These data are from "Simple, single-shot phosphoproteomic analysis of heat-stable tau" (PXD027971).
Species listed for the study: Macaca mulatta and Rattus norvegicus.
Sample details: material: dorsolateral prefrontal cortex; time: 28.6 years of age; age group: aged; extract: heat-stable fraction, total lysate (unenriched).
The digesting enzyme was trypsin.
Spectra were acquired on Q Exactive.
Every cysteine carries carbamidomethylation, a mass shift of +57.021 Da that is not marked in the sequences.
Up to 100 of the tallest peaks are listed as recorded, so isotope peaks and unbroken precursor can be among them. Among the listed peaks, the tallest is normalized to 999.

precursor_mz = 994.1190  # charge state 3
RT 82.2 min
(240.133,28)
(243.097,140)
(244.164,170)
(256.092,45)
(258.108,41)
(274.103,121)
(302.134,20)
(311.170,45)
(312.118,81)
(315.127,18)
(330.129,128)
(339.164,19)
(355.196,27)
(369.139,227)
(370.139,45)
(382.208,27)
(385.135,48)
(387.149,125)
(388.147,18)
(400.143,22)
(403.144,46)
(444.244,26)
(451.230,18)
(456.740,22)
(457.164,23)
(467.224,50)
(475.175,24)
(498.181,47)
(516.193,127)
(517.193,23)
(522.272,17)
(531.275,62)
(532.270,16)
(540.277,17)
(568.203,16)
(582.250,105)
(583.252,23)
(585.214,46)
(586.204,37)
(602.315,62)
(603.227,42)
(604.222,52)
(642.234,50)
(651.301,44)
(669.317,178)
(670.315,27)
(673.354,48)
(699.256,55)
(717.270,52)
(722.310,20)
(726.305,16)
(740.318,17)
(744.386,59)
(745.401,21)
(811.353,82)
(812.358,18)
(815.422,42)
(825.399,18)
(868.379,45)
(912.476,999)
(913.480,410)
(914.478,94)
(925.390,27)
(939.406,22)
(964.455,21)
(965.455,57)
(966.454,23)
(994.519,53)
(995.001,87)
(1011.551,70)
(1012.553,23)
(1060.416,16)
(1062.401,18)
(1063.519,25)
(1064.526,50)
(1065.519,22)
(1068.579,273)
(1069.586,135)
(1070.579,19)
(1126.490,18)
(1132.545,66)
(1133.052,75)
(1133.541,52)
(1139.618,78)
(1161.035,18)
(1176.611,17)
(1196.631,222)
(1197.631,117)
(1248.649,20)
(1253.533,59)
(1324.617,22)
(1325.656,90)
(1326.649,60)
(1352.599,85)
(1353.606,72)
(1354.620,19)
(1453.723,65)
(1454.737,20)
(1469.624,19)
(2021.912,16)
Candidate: (+42.01)-AESGESGGPPGSQDSAAGAEGAGVPAAAASAEPK (confidence 99%)
Modified residues: acetylation on the N-terminus | Monoisotopic mass: 2979.3330 Da | Error: +0.7 ppm | Cleavages seen: 21 of 33 | Neutral mass: 2979.335 Da
Assigned peaks: 244.164 y2, 444.244 y4, 531.275 y5, 602.315 y6, 673.354 y7, 744.386 y8, 815.422 y9, 912.476 y10, 456.740 y10++, 1011.551 y11, 1068.579 y12, 1139.618 y13, 1196.631 y14, 1325.656 y15, 1453.723 y17, 1132.545 y26++, 1161.035 y27++, 243.097 b2, 330.129 b3, 387.149 b4, 516.193 b5, 603.227 b6, 717.270 b8, 355.196 y3-H2O, 312.118 b3-H2O, 369.139 b4-H2O, 498.181 b5-H2O, 585.214 b6-H2O, 642.234 b7-H2O, 699.256 b8-H2O, 302.134 a3, 240.133 internal PAA, 256.092 internal ESG-H2O, 258.108 internal GAE, 274.103 internal ESG, 311.170 internal PAAA, 315.127 internal GAEG, 339.164 internal PPGS, 382.208 internal PAAAA, 388.147 internal GSQD, 403.144 internal ESGE, 467.224 internal PPGSQ, 582.250 internal PPGSQD, 370.139 b4-H2O 13C, 517.193 b5 13C, 583.252 internal PPGSQD 13C, 913.480 y10 13C, 914.478 y10 13C2, 1012.553 y11 13C, 1069.586 y12 13C, 1133.052 y26++ 13C, 1197.631 y14 13C, 1326.649 y15 13C, 1454.737 y17 13C